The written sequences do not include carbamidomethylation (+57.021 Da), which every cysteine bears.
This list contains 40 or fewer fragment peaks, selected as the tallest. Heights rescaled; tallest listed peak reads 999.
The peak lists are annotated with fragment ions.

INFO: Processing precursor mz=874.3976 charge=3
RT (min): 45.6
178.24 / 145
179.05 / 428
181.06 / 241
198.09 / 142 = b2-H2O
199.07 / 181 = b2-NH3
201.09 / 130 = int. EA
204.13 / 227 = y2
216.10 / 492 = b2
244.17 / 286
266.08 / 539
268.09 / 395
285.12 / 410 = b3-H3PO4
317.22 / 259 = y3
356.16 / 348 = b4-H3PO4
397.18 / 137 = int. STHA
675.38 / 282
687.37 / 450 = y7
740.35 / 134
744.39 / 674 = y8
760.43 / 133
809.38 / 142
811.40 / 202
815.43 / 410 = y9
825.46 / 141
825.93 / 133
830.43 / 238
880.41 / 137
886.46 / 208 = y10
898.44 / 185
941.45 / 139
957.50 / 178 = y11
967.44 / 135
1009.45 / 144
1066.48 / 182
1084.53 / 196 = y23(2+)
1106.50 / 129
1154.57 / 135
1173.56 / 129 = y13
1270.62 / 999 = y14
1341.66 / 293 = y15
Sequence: SQS(ph)ASSIDVSTHAPSEAAAGPGSELGK (prob. 50%) / SQSASS(ph)IDVSTHAPSEAAAGPGSELGK (prob. 15%) / SQSASSIDVS(ph)THAPSEAAAGPGSELGK (prob. 15%) / SQSAS(ph)SIDVSTHAPSEAAAGPGSELGK (prob. 10%)
The doubt is over which residue is modified.
Taxon: Mus musculus

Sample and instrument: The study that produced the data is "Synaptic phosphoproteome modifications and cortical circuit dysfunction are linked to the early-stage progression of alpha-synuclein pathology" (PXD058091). The sample under study is from Mus musculus. Protease used: trypsin. Instrument: Orbitrap Fusion Lumos, HCD.